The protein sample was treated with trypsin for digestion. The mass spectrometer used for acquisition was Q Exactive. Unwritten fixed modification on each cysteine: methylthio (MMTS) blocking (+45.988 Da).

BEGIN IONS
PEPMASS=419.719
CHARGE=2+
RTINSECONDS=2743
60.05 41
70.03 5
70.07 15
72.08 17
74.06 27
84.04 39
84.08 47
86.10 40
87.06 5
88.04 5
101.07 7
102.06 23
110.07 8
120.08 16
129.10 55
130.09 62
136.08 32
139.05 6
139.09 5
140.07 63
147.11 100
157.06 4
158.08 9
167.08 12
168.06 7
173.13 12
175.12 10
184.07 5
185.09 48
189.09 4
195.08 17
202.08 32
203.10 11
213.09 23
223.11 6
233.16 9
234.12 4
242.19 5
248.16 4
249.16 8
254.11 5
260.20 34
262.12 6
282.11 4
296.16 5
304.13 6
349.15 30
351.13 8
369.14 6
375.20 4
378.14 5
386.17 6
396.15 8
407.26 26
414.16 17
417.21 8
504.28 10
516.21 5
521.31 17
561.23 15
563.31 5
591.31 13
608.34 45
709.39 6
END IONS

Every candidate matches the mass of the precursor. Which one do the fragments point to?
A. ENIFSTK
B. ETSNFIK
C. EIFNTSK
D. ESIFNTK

ETSNFIK, option B.

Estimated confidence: very strong
Peak assignments: {"y1": 147.11, "y1-NH3": 130.09, "y1-H2O": 129.10, "immonium K-NH3": 84.08, "y5": 608.34, "immonium S": 60.05, "immonium L/I": 86.10, "immonium E-H2O": 84.04, "y2": 260.20, "SN internal": 202.08, "SNF internal": 349.15, "immonium T": 74.06, "y3": 407.26, "a1": 102.06, "b2-H2O": 213.09, "b4-H2O": 414.16, "y4": 521.31, "immonium F": 120.08, "b5-H2O": 561.23, "y5-NH3": 591.31, "a2": 203.10, "y4-NH3": 504.28, "y6": 709.39, "NF internal": 262.12, "immonium N": 87.06, "y2-H2O": 242.19, "y5-NH3++": 296.16, "SN-H2O internal": 184.07, "TS internal": 189.09, "NFI internal": 375.20, "NF-CO internal": 234.12}